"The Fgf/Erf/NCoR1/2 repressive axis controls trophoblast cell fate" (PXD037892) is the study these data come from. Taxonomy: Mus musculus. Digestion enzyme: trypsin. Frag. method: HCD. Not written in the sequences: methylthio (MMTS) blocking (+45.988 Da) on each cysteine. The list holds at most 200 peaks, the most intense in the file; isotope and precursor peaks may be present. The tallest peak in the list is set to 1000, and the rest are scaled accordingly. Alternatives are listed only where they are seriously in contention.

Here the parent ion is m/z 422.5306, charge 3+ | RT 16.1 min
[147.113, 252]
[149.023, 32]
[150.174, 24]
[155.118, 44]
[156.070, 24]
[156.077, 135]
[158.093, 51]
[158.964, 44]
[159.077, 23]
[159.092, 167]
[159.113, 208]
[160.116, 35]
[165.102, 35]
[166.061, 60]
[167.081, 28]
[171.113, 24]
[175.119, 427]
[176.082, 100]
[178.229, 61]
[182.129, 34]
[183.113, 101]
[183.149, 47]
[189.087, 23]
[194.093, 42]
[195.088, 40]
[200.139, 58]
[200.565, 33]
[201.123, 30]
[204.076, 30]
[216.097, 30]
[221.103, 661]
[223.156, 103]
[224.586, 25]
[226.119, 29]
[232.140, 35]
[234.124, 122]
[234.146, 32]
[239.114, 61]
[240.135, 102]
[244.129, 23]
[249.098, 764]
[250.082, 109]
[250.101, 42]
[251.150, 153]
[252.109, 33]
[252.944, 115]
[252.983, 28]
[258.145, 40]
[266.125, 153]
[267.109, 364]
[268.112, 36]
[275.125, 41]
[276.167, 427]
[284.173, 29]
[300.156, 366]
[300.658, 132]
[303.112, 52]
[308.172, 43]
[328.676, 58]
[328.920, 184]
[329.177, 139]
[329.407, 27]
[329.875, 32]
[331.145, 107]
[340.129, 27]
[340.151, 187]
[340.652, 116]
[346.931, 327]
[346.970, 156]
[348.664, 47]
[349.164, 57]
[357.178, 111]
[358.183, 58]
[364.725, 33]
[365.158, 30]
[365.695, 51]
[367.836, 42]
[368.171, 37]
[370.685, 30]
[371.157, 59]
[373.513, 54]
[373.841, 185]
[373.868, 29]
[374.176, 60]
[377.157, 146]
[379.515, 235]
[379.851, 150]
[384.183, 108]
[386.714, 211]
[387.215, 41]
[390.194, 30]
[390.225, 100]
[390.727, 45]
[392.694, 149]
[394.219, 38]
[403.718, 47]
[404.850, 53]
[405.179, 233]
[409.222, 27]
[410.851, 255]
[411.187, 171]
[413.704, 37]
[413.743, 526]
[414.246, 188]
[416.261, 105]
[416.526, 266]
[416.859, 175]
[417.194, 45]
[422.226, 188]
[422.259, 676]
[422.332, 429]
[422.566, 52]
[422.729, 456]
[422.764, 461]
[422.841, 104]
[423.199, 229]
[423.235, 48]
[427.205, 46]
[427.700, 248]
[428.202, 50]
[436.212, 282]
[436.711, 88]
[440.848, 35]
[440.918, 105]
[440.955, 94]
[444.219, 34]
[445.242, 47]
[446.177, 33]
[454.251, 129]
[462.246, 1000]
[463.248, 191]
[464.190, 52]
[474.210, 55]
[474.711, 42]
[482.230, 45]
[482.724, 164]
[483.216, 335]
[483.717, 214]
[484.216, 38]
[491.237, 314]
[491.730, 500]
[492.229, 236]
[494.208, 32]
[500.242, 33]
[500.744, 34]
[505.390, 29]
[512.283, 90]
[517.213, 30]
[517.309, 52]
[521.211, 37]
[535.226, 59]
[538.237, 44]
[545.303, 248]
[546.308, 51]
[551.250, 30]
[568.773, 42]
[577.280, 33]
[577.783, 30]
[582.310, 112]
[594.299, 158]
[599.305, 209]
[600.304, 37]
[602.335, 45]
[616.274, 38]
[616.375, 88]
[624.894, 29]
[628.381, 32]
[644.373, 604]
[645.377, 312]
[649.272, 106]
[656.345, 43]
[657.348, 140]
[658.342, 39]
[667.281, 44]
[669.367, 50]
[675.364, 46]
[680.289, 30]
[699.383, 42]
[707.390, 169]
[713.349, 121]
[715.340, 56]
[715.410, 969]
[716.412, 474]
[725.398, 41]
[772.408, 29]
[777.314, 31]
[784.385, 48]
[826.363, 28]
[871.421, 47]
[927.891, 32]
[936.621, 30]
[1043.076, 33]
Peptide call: EHQSANHWTR
Posterior probability: 99%
Also possible: n/a
Precursor error: +0.2 ppm
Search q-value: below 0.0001
Precursor neutral mass: 1264.570 Da
Peak identities:
y1: 175.119
y2: 276.167
y3: 462.246
y4: 599.305
y4²⁺: 300.156
y5: 713.349
y5²⁺: 357.178
y6: 784.385
y6²⁺: 392.694
y7: 871.421
y7²⁺: 436.212
y8²⁺: 500.242
y9²⁺: 568.773
y9³⁺: 379.515
b2: 267.109
b6: 667.281
y1-NH3: 158.093
y5-NH3²⁺: 348.664
y6-NH3²⁺: 384.183
y7-H2O²⁺: 427.205
y7-NH3²⁺: 427.700
y8-H2O²⁺: 491.237
y8-NH3²⁺: 491.730
b2-H2O: 249.098
b3-H2O: 377.157
b4-H2O: 464.190
b5-H2O: 535.226
b6-H2O: 649.272
a2: 239.114
parent-H2O³⁺: 416.526
imm(W): 159.092
b2-H2O+i: 250.101
b2+i: 268.112
y4²⁺+i: 300.658
y9³⁺+i: 379.851
parent-H2O³⁺+i: 416.859
parent-H2O³⁺+2i: 417.194
y7-NH3²⁺+i: 428.202
y7²⁺+i: 436.711
y3+i: 463.248
y8-NH3²⁺+i: 492.229
y8²⁺+i: 500.744
y4+i: 600.304
Likely interfering peptide: KAVEQIR, 2+, precursor 422.26. Ions: b2 200.139, y3 416.261, y4 545.303, y5 644.373, y6 715.410